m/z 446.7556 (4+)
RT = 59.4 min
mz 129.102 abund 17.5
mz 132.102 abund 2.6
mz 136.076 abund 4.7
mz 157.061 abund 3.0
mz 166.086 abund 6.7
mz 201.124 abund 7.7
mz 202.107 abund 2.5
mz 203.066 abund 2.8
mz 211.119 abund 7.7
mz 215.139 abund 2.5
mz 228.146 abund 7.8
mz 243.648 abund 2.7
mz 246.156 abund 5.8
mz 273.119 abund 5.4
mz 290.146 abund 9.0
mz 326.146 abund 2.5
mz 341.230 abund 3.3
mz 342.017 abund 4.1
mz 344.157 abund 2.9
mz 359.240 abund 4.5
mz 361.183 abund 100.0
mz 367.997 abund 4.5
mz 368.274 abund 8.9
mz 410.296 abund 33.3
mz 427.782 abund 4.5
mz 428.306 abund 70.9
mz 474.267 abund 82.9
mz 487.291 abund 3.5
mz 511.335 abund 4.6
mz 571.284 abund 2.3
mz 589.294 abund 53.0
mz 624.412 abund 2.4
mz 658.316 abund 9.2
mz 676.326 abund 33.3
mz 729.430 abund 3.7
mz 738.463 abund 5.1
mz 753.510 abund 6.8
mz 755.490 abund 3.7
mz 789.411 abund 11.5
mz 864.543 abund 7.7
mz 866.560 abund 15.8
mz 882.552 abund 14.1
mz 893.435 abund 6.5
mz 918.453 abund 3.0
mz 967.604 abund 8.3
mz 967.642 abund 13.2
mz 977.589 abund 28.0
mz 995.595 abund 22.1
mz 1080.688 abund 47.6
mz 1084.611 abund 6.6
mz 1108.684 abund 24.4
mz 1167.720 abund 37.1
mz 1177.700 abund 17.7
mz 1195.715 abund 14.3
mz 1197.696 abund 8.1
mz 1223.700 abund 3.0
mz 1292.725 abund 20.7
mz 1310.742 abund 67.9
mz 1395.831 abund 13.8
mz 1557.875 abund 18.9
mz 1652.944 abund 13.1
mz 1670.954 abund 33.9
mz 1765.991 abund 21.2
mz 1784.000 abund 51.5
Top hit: [Acetyl]-ALKRINKELSDLARD
Probability: 0.99
Modifications: acetylation on the N-terminus; Molecular formula: C76H134N24O25; Matched intensity: 72%; Protein match: Ubiquitin-conjugating enzyme E2 D3 (UBE2D3, P61077); Position in protein: 2-16; Organism: Homo sapiens; Residues whose order the peaks leave open: K3-R4, I5-N6, R14-D15
Peak labels: 201.124 is internal LS, 203.066 is internal SD, 228.146 is internal AR, 273.119 is y2-NH3, 290.146 is y2, 341.230 is internal LAR, 344.157 is y3-NH3, 361.183 is y3, 474.267 is y4, 511.335 is b4, 571.284 is y5-H2O, 589.294 is y5, 658.316 is y6-H2O, 676.326 is y6, 738.463 is b6, 789.411 is y7, 866.560 is b7, 918.453 is y8, 967.604 is a8, 977.589 is b8-H2O, 995.595 is b8, 1080.688 is a9, 1108.684 is b9, 1167.720 is a10, 1177.700 is b10-H2O, 1195.715 is b10, 1292.725 is b11-H2O, 1310.742 is b11, 1557.875 is y13, 1652.944 is y14-H2O, 1670.954 is y14, 1784.000 is precursor

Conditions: Species listed for the study: Homo sapiens and Human immunodeficiency virus 1. Sample conditions: strain: CD4.221-C*12:02; material: B lymphoblastoid cells; treatment: HIV-1 NL4-3 PolV472A infection; genotype: virus Pol V472A mutant; time: 3 days post infection; extract: HLA class I peptides (W6/32 immunoprecipitation); fraction: even fraction pool. A protease was not used on the sample before the peptides were measured. Data acquired on Q Exactive HF.